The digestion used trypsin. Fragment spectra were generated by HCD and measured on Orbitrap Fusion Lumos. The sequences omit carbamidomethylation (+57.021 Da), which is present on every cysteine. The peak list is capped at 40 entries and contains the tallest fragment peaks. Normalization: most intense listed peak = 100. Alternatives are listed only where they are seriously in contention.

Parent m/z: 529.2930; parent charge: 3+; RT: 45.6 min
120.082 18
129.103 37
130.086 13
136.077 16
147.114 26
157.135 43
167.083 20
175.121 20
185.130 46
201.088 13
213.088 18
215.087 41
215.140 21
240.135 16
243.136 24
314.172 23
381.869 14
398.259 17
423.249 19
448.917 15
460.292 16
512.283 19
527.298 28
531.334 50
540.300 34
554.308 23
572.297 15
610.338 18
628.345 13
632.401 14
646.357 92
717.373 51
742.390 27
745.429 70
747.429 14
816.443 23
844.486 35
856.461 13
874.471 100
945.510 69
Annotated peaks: 129.103 -> y1-H2O; 130.086 -> y1-NH3; 147.114 -> y1; 398.259 -> b3; 527.298 -> b4; 610.338 -> b5-H2O; 628.345 -> b5; 632.401 -> y6; 742.390 -> b6; 747.429 -> y7; 844.486 -> y8
Leading candidate: RQLETNPDTIASIK (99%)
Modifications: none | Chemical formula: C67H116N20O24 | Theoretical neutral mass: 1584.8471 Da | Precursor mass error: +6.3 ppm | Matched intensity: 20% | Measured neutral mass: 1584.857 Da | Order not fixed by the main ion series: R1-L3, T9-I13
Likely co-fragmented peptide: IAEVDASVVR (2+, m/z 529.80): 175.121 -> y1; 185.130 -> b2; 314.172 -> b3; 460.292 -> y4; 646.357 -> y6; 745.429 -> y7; 874.471 -> y8; 945.510 -> y9